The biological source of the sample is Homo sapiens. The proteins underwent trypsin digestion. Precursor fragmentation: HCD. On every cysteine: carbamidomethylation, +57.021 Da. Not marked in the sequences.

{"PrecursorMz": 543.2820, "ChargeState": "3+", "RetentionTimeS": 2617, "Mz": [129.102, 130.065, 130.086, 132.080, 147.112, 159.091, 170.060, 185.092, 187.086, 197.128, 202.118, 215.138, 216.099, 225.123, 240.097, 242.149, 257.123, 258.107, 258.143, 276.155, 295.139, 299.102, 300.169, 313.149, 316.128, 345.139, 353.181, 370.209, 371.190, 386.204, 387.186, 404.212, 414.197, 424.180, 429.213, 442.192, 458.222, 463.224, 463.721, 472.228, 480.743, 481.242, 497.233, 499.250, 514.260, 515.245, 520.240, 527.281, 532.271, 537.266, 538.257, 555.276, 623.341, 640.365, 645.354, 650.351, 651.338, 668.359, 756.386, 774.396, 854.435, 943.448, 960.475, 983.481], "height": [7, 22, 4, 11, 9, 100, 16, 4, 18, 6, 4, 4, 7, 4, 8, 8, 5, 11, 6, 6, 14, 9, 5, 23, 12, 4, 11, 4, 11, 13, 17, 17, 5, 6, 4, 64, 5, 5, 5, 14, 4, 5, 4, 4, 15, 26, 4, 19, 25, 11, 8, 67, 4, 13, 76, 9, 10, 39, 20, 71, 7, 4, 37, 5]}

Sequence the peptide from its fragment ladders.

The precursor sits at m/z 543.2820 with charge 3+, so the neutral mass is 1626.824 Da.

y-ion ladder, read starting at the C-terminus, from H2O plus a proton (19.018):
y1 147.112: +128.094 = K
y2 276.155: +129.043 = E
y3 404.212: +128.057 = Q
y4 532.271: +128.059 = Q
y5 645.354: +113.083 = L/I
y6 774.396: +129.042 = E
y7 960.475: +186.079 = W
What remains between the final y ion and the whole peptide (MH+)? 667.36 = a stretch of undetermined residues

b series, read from the N-terminus, starting from a proton (1.007):
b2 185.092: +184.085 = tentatively P + S, order unknown
b3 313.149: +128.057 = Q
b4 442.192: +129.043 = E
b5 555.276: +113.084 = L/I
b6 668.359: +113.083 = L/I
b7 854.435: +186.076 = W
b8 983.481: +129.046 = E

Partial sequence: <184.085>QELLWELQQEK. I and L are not distinguished.

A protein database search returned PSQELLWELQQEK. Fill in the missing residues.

The gap of 184.085 is PS, calculated 184.085.
The peptide's calculated mass is 1626.825 Da.

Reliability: 0.99
Interpreted peaks: imm W = 159.091; y5+ = 645.354; y6+ = 774.396; b5+ = 555.276; b4+ = 442.192; b6+ = 668.359; y7+ = 960.475; y4-NH3+ = 515.245; y4+ = 532.271; b3+ = 313.149; y6-H2O+ = 756.386; a5+ = 527.281; y3-NH3+ = 387.186; y3+ = 404.212; y4-H2O+ = 514.260; b3-H2O+ = 295.139; y7-NH3++ = 472.228; y3-H2O+ = 386.204; a6+ = 640.365; int. WE = 316.128; int. QEL-H2O = 353.181; b5-H2O+ = 537.266; int. QE = 258.107; int. QEL = 371.190; b6-NH3+ = 651.338; b6-H2O+ = 650.351; y1+ = 147.112; int. QE-H2O = 240.097; int. LQ = 242.149; int. SQ = 216.099; y1-H2O+ = 129.102; b7+ = 854.435; y2-H2O+ = 258.143; y2+ = 276.155; b4-H2O+ = 424.180; a4+ = 414.197; int. LW = 300.169; b8+ = 983.481; int. SQEL = 458.222; int. QQ = 257.123; y7-NH3+ = 943.448; y1-NH3+ = 130.086; int. LQQ = 370.209; int. ELQQ = 499.250; b2+ = 185.092; int. SQE = 345.139; int. LWE = 429.213; y7++ = 480.743